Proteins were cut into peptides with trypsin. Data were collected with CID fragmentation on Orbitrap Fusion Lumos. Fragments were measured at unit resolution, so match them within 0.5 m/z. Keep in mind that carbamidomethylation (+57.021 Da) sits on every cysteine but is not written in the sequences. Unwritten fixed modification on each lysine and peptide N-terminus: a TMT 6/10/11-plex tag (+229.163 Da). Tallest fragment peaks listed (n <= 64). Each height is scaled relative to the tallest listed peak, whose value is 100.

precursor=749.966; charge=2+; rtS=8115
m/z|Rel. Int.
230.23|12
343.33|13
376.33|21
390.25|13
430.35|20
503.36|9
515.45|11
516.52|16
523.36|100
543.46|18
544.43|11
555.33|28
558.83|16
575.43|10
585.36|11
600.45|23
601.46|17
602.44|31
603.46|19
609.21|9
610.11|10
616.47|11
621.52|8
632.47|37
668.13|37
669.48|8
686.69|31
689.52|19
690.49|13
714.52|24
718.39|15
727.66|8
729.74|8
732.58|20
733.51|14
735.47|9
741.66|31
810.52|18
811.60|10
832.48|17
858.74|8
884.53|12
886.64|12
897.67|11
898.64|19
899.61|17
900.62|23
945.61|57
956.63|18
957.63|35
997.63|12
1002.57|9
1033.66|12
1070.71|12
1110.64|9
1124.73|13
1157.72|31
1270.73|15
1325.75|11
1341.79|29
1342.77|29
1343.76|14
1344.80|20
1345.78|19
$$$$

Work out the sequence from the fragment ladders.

Neutral mass 1497.917 Da (precursor m/z 749.966, 2+).

y series from the C-terminal end, starting value H2O + H+ (19.018):
y1 376.33: +357.31 = K(+229.16)
y3 602.44: +226.11 = possibly E + P, or L/I + L/I (order not shown)
y4 689.52: +87.08 = S
y6 899.61: +210.09 = possibly L/I + P (order not shown)
y7 956.63: +57.02 = G
Going from the last y ion to the whole peptide (MH+): 542.29 = residues not identified by this step

b-ion series, N-terminus onward, starting at 1.007 (a proton):
b1 343.33: +342.32 = L/I with the terminal +229.16
b2 430.35: +87.02 = S
b3 543.46: +113.11 = L/I
b4 600.45: +56.99 = G
b6 810.52: +210.07 = possibly L/I + P (order not shown)
b7 897.67: +87.15 = S
MH+ minus water minus the last b ion: 583.24 = residues not identified by this step

Combined: LSLG<210.07>S<226.11>K. These steps give only the mass of each gap. L is written for L/I.

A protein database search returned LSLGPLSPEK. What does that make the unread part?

210.07: PL, 210.137 by calculation
226.11: PE, 226.095 by calculation
Calculated mass 1497.917 Da; observed 1497.917 Da.

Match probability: 0.99
Assignments: b(1) 343.33, y(1) 376.33, b(2) 430.35, a(3) 515.45, b(3) 543.46, y(3)-NH3 585.36, b(4) 600.45, y(3) 602.44, a(5) 669.48, y(4) 689.52, b(6) 810.52, b(6) M+1 811.60, b(7) 897.67, y(6) 899.61, y(7) 956.63